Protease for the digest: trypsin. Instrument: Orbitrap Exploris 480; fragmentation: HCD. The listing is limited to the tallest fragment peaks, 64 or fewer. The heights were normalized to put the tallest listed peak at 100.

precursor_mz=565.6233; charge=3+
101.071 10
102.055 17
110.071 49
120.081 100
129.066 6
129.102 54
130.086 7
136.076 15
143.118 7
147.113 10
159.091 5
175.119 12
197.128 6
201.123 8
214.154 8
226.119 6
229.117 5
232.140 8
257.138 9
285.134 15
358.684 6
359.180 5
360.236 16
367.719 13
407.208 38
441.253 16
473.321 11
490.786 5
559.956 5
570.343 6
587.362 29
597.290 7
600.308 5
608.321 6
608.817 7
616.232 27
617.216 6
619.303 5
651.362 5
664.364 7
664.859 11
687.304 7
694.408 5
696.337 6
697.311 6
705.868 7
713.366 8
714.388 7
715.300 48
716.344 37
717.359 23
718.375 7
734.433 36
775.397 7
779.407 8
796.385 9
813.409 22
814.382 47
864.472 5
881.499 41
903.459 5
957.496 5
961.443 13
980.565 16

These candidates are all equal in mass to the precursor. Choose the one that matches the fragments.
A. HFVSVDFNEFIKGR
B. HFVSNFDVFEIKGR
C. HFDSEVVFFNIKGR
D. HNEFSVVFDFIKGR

Which one? C, HFDSEVVFFNIKGR. b and y ions matched in the spectrum: 7 for A, 7 for B, 18 for C and 5 for D.

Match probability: 0.99
Fragment assignments:
imm. F 120.081
imm. H 110.071
b6 715.300
b7 814.382
y7 881.499
y6 734.433
y5 587.362
b5 616.232
imm. E 102.055
y8 980.565
y3 360.236
y7^2 441.253
b2 285.134
b8 961.443
y6^2 367.719
y1 175.119
y4 473.321
a2 257.138
EV-28 internal 201.123
y13^2 779.407
y2 232.140
y12^2 705.868
y5-17 570.343
y7-17 864.472
EV internal 229.117
p-17^3 559.956
y8^2 490.786